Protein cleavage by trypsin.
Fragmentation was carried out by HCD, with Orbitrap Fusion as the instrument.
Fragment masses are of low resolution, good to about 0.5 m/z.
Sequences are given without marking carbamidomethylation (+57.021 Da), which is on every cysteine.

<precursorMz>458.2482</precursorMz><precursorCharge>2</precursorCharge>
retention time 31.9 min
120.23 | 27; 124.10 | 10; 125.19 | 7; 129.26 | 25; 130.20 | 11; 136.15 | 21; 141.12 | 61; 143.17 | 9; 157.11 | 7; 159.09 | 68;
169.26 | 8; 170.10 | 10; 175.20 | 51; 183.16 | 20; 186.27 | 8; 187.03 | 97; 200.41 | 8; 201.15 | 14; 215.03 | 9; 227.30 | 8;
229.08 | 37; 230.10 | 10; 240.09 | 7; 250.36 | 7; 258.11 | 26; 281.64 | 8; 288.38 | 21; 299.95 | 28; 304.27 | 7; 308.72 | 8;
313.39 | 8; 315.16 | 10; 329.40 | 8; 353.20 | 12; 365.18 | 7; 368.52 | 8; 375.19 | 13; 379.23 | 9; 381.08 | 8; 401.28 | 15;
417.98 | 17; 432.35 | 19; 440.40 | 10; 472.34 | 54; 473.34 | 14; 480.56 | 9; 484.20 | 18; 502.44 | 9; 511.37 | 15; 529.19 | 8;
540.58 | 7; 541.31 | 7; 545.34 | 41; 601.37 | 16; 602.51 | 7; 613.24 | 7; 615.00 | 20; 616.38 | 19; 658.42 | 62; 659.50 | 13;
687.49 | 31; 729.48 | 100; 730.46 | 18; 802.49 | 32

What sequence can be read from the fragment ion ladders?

With a charge of 2+, the precursor at m/z 458.2482 amounts to 914.482 Da as a neutral molecule.

y series, reading in from the C-terminus, initial value water plus a proton (19.018):
y1 175.20: +156.18 = R
y3 401.28: +226.08 = a gap, perhaps E + P, or L/I + L/I
y4 472.34: +71.06 = A
y5 601.37: +129.03 = E
y6 658.42: +57.05 = G
y7 729.48: +71.06 = A
Taking the last y ion from MH+ leaves 186.01 = a gap, perhaps W, or A + D, or E + G, or S + V

The b ladder begins at 1.007 (a proton) and is read from the N-terminus:
b? 187.03: +186.02 = a gap, perhaps W, or A + D, or E + G, or S + V
b? 258.11: +71.08 = A
b? 315.16: +57.05 = G

Sequence with mass gaps: <gap 186.02>AGEA<gap 226.08>R.

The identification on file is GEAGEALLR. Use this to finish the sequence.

GE accounts for the 186.02 gap (calc. 186.064).
LL accounts for the 226.08 gap (calc. 226.168).
Calculated mass 914.482 Da; observed 914.482 Da.

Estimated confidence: 99%
Identified fragments:
- y(1)-18, 157.11
- a(2), 159.09
- y(1), 175.20
- b(2), 187.03
- b(3)-18, 240.09
- b(3), 258.11
- b(4), 315.16
- y(7)^2+, 365.18
- y(3), 401.28
- y(4), 472.34
- y(4) iso1, 473.34
- y(5), 601.37
- y(5) iso1, 602.51
- y(6), 658.42
- y(6) iso1, 659.50
- y(7), 729.48
- y(7) iso1, 730.46